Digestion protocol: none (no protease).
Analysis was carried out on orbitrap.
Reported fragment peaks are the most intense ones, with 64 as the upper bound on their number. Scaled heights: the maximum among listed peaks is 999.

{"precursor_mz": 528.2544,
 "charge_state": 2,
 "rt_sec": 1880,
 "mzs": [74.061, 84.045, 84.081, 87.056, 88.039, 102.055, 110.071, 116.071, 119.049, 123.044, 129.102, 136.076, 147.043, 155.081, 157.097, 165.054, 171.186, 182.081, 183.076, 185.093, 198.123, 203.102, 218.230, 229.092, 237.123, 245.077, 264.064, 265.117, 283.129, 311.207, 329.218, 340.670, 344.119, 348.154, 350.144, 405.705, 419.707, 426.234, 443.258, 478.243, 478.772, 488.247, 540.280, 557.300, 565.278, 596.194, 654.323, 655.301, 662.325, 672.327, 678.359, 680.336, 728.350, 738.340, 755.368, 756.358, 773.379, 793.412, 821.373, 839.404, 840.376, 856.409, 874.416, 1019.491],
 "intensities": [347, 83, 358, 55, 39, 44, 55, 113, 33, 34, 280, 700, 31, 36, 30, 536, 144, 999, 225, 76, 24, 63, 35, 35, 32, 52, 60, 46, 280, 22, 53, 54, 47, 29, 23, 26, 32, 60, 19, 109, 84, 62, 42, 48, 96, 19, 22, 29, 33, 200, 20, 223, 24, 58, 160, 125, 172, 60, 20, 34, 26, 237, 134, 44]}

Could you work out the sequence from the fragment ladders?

Given a precursor m/z of 528.2544 and a charge of 2+, the neutral mass equals 1054.494 Da.

y series, read from the C-terminus, beginning at water plus a proton (19.018):
y1 182.081: +163.063 = Y
y2 283.129: +101.048 = T
y(n) 840.376: +557.247 = a stretch that the mass alone does not identify
Delta (MH+ - last y): 215.13 = a gap, perhaps K + S

Here is the b series, read from the N-terminus and starting from a proton (1.007):
b(n) 329.218: +328.211 = a stretch that the mass alone does not identify
b(n) 443.258: +114.040 = N
b(n) 557.300: +114.042 = N
b(n) 672.327: +115.027 = D
b(n) 773.379: +101.052 = T
b(n) 874.416: +101.037 = T
From the final b ion to the full peptide (MH+, water subtracted): 163.07 = Y

The complement of y 840.376 lies 113.09 from b 329.218: L/I

The steps fix (215.13 Da)LNNDTTY, where a mass stands for residues that they leave open. L = Leu or Ile.

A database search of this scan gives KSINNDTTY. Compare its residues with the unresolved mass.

215.13 Da is KS, whose residues add up to 215.127.
The peptide's calculated mass is 1054.493 Da.

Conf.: 99%
Peaks accounted for:
mz,ion
74.061,Imm-T
84.081,Imm-K-NH3
87.056,Imm-N
88.039,Imm-D
136.076,Imm-Y
182.081,y1
185.093,int. TT-H2O
198.123,b2-H2O
203.102,int. TT
229.092,int. NN
265.117,y2-H2O
283.129,y2
311.207,b3-H2O
329.218,b3
344.119,int. NND
426.234,b4-NH3
443.258,b4
540.280,b5-NH3
557.300,b5
654.323,b6-H2O
655.301,b6-NH3
672.327,b6
755.368,b7-H2O
756.358,b7-NH3
773.379,b7
840.376,y7
856.409,b8-H2O
874.416,b8